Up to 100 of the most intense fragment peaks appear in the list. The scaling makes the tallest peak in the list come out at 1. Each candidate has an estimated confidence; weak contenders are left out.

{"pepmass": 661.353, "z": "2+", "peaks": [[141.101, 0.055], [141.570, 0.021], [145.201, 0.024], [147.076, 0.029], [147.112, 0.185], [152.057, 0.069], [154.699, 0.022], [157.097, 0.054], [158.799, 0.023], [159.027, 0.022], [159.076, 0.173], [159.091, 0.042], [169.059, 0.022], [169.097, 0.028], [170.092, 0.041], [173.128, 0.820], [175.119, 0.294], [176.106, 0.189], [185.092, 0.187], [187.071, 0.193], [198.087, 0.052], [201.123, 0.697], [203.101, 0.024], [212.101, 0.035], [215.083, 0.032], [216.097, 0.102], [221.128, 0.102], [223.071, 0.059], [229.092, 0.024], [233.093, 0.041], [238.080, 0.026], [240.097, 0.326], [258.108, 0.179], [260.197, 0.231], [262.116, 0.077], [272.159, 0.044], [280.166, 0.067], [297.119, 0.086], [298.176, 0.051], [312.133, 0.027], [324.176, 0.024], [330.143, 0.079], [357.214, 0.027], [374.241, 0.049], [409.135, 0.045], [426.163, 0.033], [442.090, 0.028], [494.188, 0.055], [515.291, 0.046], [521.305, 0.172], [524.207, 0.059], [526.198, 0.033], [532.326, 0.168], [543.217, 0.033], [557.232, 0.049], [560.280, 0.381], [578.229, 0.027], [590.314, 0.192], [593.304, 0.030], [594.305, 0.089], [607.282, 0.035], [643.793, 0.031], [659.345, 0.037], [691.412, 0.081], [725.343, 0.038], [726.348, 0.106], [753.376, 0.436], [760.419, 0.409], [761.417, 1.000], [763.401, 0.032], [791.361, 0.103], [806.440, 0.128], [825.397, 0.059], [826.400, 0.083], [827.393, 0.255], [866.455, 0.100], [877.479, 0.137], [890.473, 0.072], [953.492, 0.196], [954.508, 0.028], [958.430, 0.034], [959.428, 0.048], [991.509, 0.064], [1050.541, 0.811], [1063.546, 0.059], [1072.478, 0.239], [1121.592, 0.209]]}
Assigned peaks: 173.128 -> a2, 1050.541 -> y10, 201.123 -> b2, 753.376 -> y7, 260.197 -> y2, 1121.592 -> y11, 953.492 -> y9, 590.314 -> y6, 147.112 -> y1, 216.097 -> internal-GSA, 866.455 -> y8, 280.166 -> internal-PSI-18, 198.087 -> internal-GSA-18, 298.176 -> internal-PSI, 272.159 -> b3, 357.214 -> y3-18
Matches:
- SIAPSIYGSADIK - 0.99
Formula: C59H96N14O20
Protein: DNA replication licensing factor mcm-5 (mcm-5, Q21902)

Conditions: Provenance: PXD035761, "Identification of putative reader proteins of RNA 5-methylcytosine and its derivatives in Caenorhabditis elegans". The material is from Caenorhabditis elegans. The sample: material: whole worm lysate, RNA bait pulldown; time: gravid adult; medium: NGM plates with E. coli HB101. The digesting enzyme was trypsin. The instrument was Q Exactive. Processing: isotope clusters collapsed and converted to charge 1; other peaks left as measured.